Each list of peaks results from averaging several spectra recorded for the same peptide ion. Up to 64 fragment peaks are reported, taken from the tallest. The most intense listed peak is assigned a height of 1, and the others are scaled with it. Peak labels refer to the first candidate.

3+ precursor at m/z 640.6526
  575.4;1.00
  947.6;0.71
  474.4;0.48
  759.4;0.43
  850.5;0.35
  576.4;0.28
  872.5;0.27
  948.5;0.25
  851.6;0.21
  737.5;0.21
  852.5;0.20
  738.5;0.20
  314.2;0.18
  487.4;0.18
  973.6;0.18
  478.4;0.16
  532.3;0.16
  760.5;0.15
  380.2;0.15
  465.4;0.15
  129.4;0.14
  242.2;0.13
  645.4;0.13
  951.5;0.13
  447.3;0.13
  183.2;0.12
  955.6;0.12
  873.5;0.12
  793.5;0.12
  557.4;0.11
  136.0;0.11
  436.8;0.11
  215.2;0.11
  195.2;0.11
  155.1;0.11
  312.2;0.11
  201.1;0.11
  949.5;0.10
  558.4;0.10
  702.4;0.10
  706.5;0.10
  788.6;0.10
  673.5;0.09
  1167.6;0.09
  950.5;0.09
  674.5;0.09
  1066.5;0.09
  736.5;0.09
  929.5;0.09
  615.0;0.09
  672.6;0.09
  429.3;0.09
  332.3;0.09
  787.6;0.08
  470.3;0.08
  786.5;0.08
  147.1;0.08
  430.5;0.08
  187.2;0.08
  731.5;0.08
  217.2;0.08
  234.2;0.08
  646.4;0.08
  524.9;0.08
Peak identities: 147.1 -> y1, 234.2 -> y2, 478.4 -> y4, 575.4 -> y5, 706.5 -> y6, 793.5 -> y7, 850.5 -> y8, 947.6 -> y9, 474.4 -> y9(2+), 524.9 -> y10(2+), 195.2 -> b2, 332.3 -> b3, 532.3 -> b5, 645.4 -> b6, 702.4 -> b7, 872.5 -> b9, 436.8 -> b9(2+), 973.6 -> b10, 487.4 -> b10(2+), 673.5 -> b14(2+), 217.2 -> y2-17, 557.4 -> y5-18, 314.2 -> b3-18, 955.6 -> b10-18, 759.4 -> b8 or y15(2+), 576.4 -> y5 isotope, 851.6 -> y8 isotope, 873.5 -> b9 isotope, 948.5 -> y9 isotope
Call: GHHAEIGGITPGSMPPFSK
Match confidence: very high, 99%
Other candidates: nothing close
Modified residues: none
Chemical formula: C85H130N24O25S
Calculated mass: 1918.9360 Da
Share of listed intensity explained: 62%
Bonds covered: 14 of 18
Order taken from the database: G1-H2, A4-E5, G8-I9, P16-F17

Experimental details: Sample origin: Zea mays. The fragments were produced by HCD. Fragment tolerance: 0.5 m/z.